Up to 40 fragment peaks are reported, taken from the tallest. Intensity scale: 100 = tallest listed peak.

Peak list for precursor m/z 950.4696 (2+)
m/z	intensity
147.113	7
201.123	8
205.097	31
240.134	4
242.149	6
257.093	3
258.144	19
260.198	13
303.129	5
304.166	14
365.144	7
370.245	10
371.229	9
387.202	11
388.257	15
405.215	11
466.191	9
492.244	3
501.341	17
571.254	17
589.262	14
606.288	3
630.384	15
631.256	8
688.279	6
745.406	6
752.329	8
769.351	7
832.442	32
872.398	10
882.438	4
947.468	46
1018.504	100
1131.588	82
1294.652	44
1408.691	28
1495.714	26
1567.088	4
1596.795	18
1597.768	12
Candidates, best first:
#1 FGVTSNYLADSDELQIK (secure, 99%)
Molecular formula: C84H130N20O30; Theoretical neutral mass: 1898.9262 Da; Share of listed intensity explained: 91%; Neutral mass: 1898.925 Da
Fragment matches: y1 at 147.113, int(VT) at 201.123, b2 at 205.097, int(GVT-H2O) at 240.134, int(LQ) at 242.149, int(GVT) at 258.144, y2 at 260.198, int(TSN) at 303.129, b3 at 304.166, int(SNY) at 365.144, y3-H2O at 370.245, y3-NH3 at 371.229, b4-H2O at 387.202, y3 at 388.257, b4 at 405.215, int(TSNY) at 466.191, b5 at 492.244, y4 at 501.341, b6-NH3 at 589.262, b6 at 606.288, y5 at 630.384, y6 at 745.406, b7-NH3 at 752.329, b7 at 769.351, y7 at 832.442, b8 at 882.438, y8 at 947.468, y9 at 1018.504, y10 at 1131.588, y11 at 1294.652, y12 at 1408.691, y13 at 1495.714, y14 at 1596.795

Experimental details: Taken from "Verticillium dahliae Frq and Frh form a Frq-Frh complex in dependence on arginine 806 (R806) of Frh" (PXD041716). The biological source of the sample is Verticillium dahliae JR2. Sample details: strain: JR2; material: mycelium; medium: simulated xylem medium; time: 2 days; extract: GFP pull-down eluate. Peptides were generated by digestion with trypsin. The peptides were measured on Q Exactive HF. Peaks come from MaxQuant's processed lists, in which most multiply charged fragments are given as 1+.